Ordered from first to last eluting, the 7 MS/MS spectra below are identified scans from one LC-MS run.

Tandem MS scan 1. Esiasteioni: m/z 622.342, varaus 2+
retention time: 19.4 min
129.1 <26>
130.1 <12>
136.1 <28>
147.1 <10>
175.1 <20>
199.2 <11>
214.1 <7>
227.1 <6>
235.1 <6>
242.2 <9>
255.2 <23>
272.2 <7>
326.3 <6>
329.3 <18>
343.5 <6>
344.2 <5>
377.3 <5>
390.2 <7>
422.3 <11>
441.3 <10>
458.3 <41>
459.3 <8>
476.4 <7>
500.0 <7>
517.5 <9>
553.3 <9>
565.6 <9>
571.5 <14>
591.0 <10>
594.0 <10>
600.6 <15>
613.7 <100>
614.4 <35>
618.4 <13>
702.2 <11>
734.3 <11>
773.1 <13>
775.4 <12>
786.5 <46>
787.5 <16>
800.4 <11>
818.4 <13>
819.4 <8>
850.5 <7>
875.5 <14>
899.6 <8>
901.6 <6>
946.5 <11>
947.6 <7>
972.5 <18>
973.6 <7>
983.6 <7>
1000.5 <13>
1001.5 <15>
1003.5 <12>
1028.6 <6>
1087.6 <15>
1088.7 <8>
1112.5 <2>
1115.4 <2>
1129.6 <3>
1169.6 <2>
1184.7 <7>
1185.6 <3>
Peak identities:
175.1: y(1)
272.2: y(2)
786.5: y(8)
901.6: y(9)
1000.5: y(10)
1087.6: y(11)
458.3: b(4)
571.5: b(5)
972.5: b(10)
255.2: y(2)-NH3
983.6: y(10)-NH3
227.1: b(2)-NH3
326.3: b(3)-NH3
441.3: b(4)-NH3
553.3: b(5)-H2O
129.1: a(1)
613.7: p-H2O²⁺
459.3: b(4) iso1
787.5: y(8) iso1
973.6: b(10) iso1
1088.7: y(11) iso1
Top candidate: RSVDISLGGSPR (firm, 99%)
Intensity explained: 49%

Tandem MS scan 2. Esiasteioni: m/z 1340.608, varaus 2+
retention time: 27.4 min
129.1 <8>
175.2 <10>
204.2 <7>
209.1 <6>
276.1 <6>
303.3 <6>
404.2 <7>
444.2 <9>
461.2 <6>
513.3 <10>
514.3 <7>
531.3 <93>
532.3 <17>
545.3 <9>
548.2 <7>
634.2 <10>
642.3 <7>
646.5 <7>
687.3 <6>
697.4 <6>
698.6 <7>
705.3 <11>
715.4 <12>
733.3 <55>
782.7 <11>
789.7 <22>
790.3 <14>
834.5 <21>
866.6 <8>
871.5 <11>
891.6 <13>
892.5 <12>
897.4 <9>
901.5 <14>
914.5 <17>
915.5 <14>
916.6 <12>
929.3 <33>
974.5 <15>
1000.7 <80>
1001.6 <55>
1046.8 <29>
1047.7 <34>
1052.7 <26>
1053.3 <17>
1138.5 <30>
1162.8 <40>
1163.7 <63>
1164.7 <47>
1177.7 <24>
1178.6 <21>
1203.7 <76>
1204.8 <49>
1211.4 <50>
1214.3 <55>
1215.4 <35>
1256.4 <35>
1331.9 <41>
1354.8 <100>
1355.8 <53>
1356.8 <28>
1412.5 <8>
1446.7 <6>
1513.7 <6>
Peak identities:
175.2: y(1)
276.1: y(2)
646.5: y(6)
834.5: y(8)
782.7: y(15)²⁺
444.2: b(4)
634.2: b(6)
901.5: b(9)
866.6: b(17)²⁺
705.3: a(7)
513.3: y(5)-H2O or b(5)-H2O
531.3: y(5) or b(5)
715.4: y(7)-H2O or b(7)-H2O
733.3: y(7) or b(7)
974.5: y(19)²⁺ or b(19)²⁺
1331.9: p-H2O²⁺
Top candidate: GKEESCVPASQETSLGQDTSDPASTR (good, 90%)
Intensity explained: 21%

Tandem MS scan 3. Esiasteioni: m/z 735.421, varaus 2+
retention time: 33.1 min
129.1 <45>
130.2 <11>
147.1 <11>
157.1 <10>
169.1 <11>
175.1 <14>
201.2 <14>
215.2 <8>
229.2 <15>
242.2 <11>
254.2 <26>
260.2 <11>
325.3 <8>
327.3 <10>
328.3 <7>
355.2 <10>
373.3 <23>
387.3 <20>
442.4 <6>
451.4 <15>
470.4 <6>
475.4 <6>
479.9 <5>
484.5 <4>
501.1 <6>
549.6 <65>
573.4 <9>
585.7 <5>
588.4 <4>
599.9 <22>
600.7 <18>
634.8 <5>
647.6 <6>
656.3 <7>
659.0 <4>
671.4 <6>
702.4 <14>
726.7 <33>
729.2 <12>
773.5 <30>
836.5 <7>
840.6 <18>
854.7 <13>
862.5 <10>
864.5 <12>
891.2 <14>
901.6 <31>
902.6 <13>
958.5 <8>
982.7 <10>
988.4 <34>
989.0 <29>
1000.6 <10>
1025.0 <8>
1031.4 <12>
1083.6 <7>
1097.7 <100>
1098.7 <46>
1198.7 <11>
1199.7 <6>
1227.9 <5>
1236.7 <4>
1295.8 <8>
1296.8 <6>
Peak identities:
175.1: y(1)
387.3: y(3)
573.4: y(5)
702.4: y(6)
773.5: y(7)
901.6: y(8)
451.4: y(8)²⁺
1000.6: y(9)
501.1: y(9)²⁺
1097.7: y(10)
549.6: y(10)²⁺
1198.7: y(11)
599.9: y(11)²⁺
656.3: y(12)²⁺
373.3: b(4)
470.4: b(5)
1083.6: b(11)
1295.8: b(13)
157.1: y(1)-H2O
982.7: y(9)-H2O
647.6: y(12)-H2O²⁺
254.2: b(3)-H2O
355.2: b(4)-H2O
726.7: p-H2O²⁺
902.6: y(8) iso1
1098.7: y(10) iso1
1199.7: y(11) iso1
1296.8: b(13) iso1
Top candidate: ASLTPVKAEADLVR (firm, 99%)
Intensity explained: 58%

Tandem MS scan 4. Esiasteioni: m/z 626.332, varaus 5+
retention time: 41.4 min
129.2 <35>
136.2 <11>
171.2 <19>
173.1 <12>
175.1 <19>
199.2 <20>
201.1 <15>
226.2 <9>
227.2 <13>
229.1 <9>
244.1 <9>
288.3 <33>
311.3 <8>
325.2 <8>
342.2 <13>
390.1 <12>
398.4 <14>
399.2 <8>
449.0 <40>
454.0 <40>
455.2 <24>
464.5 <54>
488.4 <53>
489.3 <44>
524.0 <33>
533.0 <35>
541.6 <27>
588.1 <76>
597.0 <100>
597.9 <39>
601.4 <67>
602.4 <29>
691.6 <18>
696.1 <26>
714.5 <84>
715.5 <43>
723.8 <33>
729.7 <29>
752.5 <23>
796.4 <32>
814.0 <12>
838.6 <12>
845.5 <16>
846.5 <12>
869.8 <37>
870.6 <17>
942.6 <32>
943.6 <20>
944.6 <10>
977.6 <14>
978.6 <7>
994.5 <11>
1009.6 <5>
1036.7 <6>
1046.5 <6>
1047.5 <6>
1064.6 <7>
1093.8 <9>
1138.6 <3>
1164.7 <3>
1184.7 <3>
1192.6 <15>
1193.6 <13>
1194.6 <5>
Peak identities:
175.1: y(1)
288.3: y(2)
488.4: y(4)
601.4: y(5)
714.5: y(6)
845.5: y(7)
942.6: y(8)
1184.7: y(10)
869.8: y(15)²⁺
325.2: b(5)²⁺
454.0: b(7)²⁺
977.6: b(8)
1064.6: b(9)
533.0: b(9)²⁺
1192.6: b(10)
597.0: b(10)²⁺
696.1: b(12)²⁺
1036.7: b(18)²⁺
691.6: b(18)³⁺
1093.8: b(19)²⁺
729.7: b(19)³⁺
1046.5: b(9)-H2O
1047.5: b(9)-NH3
1164.7: a(10)
602.4: y(5) iso1
715.5: y(6) iso1
943.6: y(8) iso1
978.6: b(8) iso1
1193.6: b(10) iso1
Top candidate: LRLEHEQASQPTPEKAQQNPMLLAELR (firm, 99%)
Intensity explained: 52%

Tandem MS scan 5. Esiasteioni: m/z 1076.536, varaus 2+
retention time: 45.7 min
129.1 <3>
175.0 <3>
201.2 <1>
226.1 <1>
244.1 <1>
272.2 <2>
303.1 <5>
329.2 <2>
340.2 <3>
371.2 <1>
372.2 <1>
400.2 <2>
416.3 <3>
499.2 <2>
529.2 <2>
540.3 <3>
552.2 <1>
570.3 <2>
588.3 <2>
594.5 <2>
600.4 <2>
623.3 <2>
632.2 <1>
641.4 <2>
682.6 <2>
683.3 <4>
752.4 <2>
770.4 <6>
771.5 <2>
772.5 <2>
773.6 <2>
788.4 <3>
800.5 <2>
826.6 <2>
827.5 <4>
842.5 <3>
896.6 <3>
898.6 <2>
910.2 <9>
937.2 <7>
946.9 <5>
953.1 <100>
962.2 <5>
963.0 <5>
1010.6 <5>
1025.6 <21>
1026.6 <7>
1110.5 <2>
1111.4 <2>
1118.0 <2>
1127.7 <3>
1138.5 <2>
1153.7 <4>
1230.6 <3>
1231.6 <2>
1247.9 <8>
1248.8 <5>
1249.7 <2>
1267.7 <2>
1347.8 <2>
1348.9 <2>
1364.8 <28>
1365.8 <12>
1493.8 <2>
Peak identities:
175.0: y(1)
303.1: y(3)
416.3: y(4)
529.2: y(5)
600.4: y(6)
800.5: y(8)
1025.6: y(10)
1153.7: y(11)
1267.7: y(12)
1364.8: y(13)
1493.8: y(14)
272.2: b(3)
329.2: b(4)
788.4: b(9)
1127.7: b(12)
540.3: b(7)-H2O
641.4: b(8)-H2O
770.4: b(9)-H2O
1110.5: b(12)-NH3
244.1: a(3)
771.5: b(9)-H2O iso1
1026.6: y(10) iso1
1111.4: b(12)-NH3 iso1
1365.8: y(13) iso1
Top candidate: AEAGAGTTEPNQPQAEALLGAR (firm, 99%)
Intensity explained: 36%

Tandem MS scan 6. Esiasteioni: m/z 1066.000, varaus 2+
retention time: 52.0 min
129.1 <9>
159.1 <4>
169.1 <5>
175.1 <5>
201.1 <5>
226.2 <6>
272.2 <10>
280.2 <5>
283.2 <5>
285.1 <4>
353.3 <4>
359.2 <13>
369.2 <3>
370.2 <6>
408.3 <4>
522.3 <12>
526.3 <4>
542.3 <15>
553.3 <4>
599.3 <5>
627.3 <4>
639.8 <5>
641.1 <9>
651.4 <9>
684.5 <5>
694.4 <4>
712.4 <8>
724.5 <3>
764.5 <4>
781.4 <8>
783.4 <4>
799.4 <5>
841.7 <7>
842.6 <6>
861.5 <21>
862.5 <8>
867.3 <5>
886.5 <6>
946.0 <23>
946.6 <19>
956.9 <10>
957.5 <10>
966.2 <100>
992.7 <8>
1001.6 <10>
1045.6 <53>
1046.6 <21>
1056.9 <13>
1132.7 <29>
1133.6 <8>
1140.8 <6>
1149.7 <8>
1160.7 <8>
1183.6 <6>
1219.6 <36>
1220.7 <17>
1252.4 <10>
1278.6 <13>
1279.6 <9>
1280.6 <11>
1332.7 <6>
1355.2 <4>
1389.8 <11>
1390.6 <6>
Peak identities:
175.1: y(1)
272.2: y(2)
359.2: y(3)
522.3: y(4)
651.4: y(5)
764.5: y(6)
861.5: y(7)
1045.6: y(9)
1132.7: y(10)
1219.6: y(11)
1332.7: y(12)
1389.8: y(13)
966.2: y(20)²⁺
1001.6: y(21)²⁺
201.1: b(2)
369.2: b(4)
627.3: b(8)
799.4: b(10)
1183.6: b(14)
992.7: y(21)-H2O²⁺
280.2: b(3)-H2O
408.3: b(5)-H2O
553.3: b(7)-NH3
542.3: a(7)
599.3: a(8)
1056.9: p-H2O²⁺
862.5: y(7) iso1
1046.6: y(9) iso1
1133.6: y(10) iso1
1220.7: y(11) iso1
1390.6: y(13) iso1
Top candidate: EAPAGGSGDGLSSPSPLEYSPR (firm, 99%)
Intensity explained: 65%

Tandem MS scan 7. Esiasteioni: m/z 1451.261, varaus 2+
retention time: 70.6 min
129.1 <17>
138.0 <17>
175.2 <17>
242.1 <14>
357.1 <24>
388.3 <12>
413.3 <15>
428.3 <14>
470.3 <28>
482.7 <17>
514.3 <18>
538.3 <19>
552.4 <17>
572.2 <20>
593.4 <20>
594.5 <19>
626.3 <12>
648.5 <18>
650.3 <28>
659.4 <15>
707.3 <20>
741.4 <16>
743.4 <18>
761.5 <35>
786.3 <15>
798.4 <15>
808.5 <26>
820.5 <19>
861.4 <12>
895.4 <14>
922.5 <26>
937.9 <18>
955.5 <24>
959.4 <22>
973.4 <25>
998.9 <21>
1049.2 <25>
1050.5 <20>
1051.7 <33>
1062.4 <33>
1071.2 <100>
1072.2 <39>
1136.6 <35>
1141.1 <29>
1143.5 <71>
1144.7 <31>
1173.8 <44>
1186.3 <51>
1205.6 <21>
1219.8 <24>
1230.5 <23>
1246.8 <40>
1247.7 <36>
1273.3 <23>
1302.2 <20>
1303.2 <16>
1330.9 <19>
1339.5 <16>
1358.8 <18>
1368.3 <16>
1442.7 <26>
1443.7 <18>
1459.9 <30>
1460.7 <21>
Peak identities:
593.4: y(5)
650.3: y(6)
808.5: y(8)
922.5: y(9)
1050.5: y(10)
1246.8: y(12)
1071.2: y(21)²⁺
1273.3: y(25)²⁺
357.1: b(3)
470.3: b(4)
761.5: b(7)
129.1: y(1)-H2O
743.4: b(7)-H2O
1247.7: y(12) iso1
Top candidate: DLQLSGFPVAGNLQSQPVKNGTGPSVYK (good, 90%)
Intensity explained: 28%

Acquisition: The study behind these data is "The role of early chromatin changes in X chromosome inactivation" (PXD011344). Source organism: Mus musculus. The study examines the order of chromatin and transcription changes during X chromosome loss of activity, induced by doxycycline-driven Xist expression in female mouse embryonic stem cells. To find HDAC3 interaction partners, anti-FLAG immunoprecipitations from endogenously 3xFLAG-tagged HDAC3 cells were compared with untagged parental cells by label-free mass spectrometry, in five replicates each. Sample details: strain: TX1072 female embryonic stem cell line or derived clone; material: embryonic stem cell nuclear extract; extract: anti-FLAG immunoprecipitation, on-bead digest. The sample was digested using trypsin. Tandem mass spectra were obtained on Orbitrap Fusion by means of HCD fragmentation. MS2 resolution: low (0.5 m/z tolerance).